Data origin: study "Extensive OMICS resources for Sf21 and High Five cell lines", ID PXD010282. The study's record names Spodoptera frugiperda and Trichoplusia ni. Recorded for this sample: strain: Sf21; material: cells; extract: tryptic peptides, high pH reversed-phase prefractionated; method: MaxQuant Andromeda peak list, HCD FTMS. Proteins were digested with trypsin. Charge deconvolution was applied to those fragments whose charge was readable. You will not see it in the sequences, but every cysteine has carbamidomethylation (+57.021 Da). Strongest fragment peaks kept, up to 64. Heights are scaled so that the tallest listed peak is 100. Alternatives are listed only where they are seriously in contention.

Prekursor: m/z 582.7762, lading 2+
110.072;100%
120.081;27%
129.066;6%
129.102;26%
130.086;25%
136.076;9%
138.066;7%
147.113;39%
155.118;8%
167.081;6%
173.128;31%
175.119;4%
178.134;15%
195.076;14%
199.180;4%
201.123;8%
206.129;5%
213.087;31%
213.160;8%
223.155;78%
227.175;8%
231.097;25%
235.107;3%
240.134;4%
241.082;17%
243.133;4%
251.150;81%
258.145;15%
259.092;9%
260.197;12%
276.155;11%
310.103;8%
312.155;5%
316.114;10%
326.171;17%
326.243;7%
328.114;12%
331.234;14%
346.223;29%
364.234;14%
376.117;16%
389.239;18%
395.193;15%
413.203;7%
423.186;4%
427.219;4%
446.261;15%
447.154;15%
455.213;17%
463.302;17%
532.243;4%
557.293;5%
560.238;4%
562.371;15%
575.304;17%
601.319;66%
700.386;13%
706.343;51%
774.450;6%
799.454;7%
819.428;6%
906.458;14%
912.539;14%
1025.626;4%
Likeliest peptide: EESIMEDALK 0.99
Elemental formula: C48H81N11O20S
Share of listed intensity explained: 30%
Bond coverage: 8 of 9
Neutral mass: 1163.538 Da
Residues whose order the peaks leave open: none
Peaks accounted for:
110.072;100% unassigned
120.081;27% unassigned
129.066;6% unassigned
129.102;26% y1-H2O
130.086;25% y1-NH3
136.076;9% unassigned
138.066;7% unassigned
147.113;39% y1
155.118;8% unassigned
167.081;6% unassigned
173.128;31% unassigned
175.119;4% unassigned
178.134;15% unassigned
195.076;14% unassigned
199.180;4% unassigned
201.123;8% unassigned
206.129;5% unassigned
213.087;31% unassigned
213.160;8% unassigned
223.155;78% unassigned
227.175;8% unassigned
231.097;25% a2
235.107;3% unassigned
240.134;4% unassigned
241.082;17% b2-H2O
243.133;4% unassigned
251.150;81% unassigned
258.145;15% unassigned
259.092;9% b2
260.197;12% y2
276.155;11% unassigned
310.103;8% unassigned
312.155;5% unassigned
316.114;10% internal EDA
326.171;17% unassigned
326.243;7% unassigned
328.114;12% b3-H2O
331.234;14% y3
346.223;29% unassigned
364.234;14% unassigned
376.117;16% internal MED
389.239;18% unassigned
395.193;15% unassigned
413.203;7% unassigned
423.186;4% unassigned
427.219;4% unassigned
446.261;15% y4
447.154;15% internal MEDA
455.213;17% unassigned
463.302;17% unassigned
532.243;4% unassigned
557.293;5% y5-H2O
560.238;4% unassigned
562.371;15% unassigned
575.304;17% y5
601.319;66% unassigned
700.386;13% unassigned
706.343;51% y6
774.450;6% unassigned
799.454;7% unassigned
819.428;6% y7
906.458;14% y8
912.539;14% unassigned
1025.626;4% unassigned